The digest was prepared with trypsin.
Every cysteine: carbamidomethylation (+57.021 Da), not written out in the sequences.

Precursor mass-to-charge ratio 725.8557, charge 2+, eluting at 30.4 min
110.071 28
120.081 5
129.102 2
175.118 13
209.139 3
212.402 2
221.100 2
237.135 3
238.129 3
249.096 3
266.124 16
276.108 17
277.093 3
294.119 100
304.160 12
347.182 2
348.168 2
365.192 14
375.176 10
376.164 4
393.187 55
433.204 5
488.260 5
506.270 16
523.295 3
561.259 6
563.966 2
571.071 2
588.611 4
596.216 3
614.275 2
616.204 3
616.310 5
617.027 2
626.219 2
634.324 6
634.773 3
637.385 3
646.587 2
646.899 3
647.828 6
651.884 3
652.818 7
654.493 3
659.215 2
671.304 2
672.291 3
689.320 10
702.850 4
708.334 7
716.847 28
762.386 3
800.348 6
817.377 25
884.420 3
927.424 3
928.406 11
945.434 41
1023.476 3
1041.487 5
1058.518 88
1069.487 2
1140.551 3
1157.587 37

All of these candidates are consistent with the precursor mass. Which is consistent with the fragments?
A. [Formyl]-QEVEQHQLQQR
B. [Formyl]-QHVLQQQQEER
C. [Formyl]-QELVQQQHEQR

B, sequence [Formyl]-QHVLQQQQEER. Count of matched b and y ions: 2 for A, 15 for B and 2 for C.

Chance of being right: 90%
Peak annotations:
- 110.071: immonium H
- 175.118: y1+
- 209.139: int. HV-CO
- 237.135: int. HV
- 266.124: a2+
- 276.108: b2-H2O+
- 277.093: b2-NH3+
- 294.119: b2+
- 304.160: y2+
- 365.192: a3+
- 375.176: b3-H2O+
- 376.164: b3-NH3+
- 393.187: b3+
- 433.204: y3+
- 488.260: b4-H2O+
- 506.270: b4+
- 561.259: y4+
- 634.324: b5+
- 647.828: y10++
- 671.304: y5-H2O+
- 672.291: y5-NH3+
- 689.320: y5+
- 716.847: p-H2O++
- 762.386: b6+
- 800.348: y6-NH3+
- 817.377: y6+
- 927.424: y7-H2O+
- 928.406: y7-NH3+
- 945.434: y7+
- 1041.487: y8-NH3+
- 1058.518: y8+
- 1140.551: y9-NH3+
- 1157.587: y9+